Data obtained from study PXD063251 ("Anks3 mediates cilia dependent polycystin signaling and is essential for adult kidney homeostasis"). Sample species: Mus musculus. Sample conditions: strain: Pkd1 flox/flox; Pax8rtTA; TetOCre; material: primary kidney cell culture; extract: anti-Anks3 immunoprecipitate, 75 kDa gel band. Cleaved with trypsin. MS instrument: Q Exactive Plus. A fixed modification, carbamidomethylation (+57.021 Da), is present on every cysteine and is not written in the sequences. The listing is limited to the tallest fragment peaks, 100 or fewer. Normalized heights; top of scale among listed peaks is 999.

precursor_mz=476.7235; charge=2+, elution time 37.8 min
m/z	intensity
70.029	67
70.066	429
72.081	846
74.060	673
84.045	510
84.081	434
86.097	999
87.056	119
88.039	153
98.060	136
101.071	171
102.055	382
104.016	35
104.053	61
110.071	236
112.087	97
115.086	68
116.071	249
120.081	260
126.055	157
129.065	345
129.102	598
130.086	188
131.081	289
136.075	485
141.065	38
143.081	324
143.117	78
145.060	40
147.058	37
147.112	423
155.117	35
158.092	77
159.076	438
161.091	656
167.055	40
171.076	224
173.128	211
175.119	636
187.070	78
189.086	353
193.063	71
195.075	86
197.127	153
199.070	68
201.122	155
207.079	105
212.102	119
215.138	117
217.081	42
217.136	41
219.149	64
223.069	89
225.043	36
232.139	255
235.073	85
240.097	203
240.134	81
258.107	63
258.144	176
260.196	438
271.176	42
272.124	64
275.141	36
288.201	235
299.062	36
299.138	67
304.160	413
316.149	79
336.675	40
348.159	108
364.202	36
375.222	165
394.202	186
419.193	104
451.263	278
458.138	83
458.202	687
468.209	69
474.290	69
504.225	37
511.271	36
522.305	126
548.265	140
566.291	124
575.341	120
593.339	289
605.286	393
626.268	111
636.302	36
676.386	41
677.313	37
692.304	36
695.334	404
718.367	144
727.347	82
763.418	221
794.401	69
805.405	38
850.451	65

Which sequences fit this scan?
M(+15.99)SISVDER [very likely] or EQEDYIR [long shot]
More than one sequence is compatible with the scan.

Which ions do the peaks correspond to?
V immonium	72.081
E-H2O immonium	84.045
L/I immonium	86.097
D immonium	88.039
E immonium	102.055
M immonium	104.053
R-NH3 immonium	112.087
y1-NH3	158.092
b2-CH4SO	171.076
y1	175.119
a2	207.079
b2	235.073
y2	304.160
b3	348.159
y7-H2O++	394.202
y3	419.193
precursor-NH3++	468.209
y5	605.286
y6	718.367
y7	805.405

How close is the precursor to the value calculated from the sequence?
Theory gives m/z 476.7238; the error is then -0.7 ppm.

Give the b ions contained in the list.
b2 and b3.

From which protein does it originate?
Zinc finger and BTB domain-containing protein 1 (Zbtb1, Q91VL9), residues 392 to 399.

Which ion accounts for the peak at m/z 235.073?
The identity of the m/z 235.073 peak is b2: the first 2 residues (MS), charge 1+.